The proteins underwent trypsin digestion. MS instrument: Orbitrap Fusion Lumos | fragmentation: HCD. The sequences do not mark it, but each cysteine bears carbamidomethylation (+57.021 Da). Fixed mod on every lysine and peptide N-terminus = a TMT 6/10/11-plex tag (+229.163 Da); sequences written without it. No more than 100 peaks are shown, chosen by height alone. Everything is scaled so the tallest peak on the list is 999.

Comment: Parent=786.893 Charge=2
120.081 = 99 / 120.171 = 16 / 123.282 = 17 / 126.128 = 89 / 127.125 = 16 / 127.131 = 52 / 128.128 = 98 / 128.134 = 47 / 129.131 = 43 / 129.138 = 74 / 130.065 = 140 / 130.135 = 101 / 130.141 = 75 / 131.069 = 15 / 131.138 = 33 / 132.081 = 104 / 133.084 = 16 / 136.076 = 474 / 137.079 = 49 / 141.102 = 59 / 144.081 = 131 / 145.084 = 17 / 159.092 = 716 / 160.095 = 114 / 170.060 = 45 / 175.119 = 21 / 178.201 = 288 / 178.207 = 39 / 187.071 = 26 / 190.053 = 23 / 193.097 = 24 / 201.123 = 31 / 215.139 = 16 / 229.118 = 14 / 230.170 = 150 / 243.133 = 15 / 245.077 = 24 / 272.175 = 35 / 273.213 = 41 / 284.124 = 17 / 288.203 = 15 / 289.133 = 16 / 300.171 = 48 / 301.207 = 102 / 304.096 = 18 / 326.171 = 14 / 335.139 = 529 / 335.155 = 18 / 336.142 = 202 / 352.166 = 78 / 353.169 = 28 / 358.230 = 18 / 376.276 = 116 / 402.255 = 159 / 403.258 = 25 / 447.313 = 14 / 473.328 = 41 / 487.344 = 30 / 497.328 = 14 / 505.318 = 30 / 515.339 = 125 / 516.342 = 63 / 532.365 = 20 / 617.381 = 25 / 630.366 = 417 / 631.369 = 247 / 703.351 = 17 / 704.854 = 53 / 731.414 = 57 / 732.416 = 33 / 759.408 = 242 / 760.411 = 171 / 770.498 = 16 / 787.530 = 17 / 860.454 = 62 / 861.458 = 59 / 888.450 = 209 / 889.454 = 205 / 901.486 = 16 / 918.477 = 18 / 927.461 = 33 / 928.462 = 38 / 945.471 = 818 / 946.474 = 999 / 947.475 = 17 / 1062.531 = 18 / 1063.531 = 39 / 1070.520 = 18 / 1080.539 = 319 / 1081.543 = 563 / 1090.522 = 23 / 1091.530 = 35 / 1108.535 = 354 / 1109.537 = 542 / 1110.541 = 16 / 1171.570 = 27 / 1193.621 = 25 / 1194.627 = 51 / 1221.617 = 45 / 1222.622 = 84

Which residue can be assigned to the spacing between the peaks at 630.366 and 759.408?
Gap: 129.042 | Match: glutamate (E) | Residue mass: 129.043

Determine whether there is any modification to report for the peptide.
No, nothing to report.

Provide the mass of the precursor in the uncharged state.
Taking the proton mass 1.00728 off the m/z and then multiplying by 2 gives 1571.771 Da.

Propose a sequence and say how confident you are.
ATIDEEGYIWF (confidence 99%)

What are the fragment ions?
y2 +WF (352.166); b1 +A (301.207); b2 +T (402.255); b3 +I (515.339); b4 +D (630.366); b5 +E (759.408); b6 +E (888.450); b7 +G (945.471); b8 +Y (1108.535); b9 +I (1221.617); b3-H2O (497.328); b7-H2O (927.461); b8-H2O (1090.522); a1 (273.213); a3 (487.344); a5 (731.414); a6 (860.454); a8 (1080.539); a9 (1193.621); internal EG (187.071); internal ID-CO (201.123); internal TI (215.139); internal ID (229.118); internal DE (245.077); internal IW-CO (272.175); internal IW (300.171); imm(F) (120.081); imm(Y) (136.076); imm(W) (159.092); intact tag (230.170); reporter (126.128); reporter (127.125); reporter (127.131); reporter (128.128); reporter (128.134); reporter (129.131); reporter (129.138); reporter (130.135); reporter (130.141); reporter (131.138); imm(Y) isotope (137.079); imm(W) isotope (160.095); y2 isotope (353.169); b2 isotope (403.258); b3 isotope (516.342); b4 isotope (631.369); a5 isotope (732.416); b5 isotope (760.411); a6 isotope (861.458); b6 isotope (889.454); b7-H2O isotope (928.462)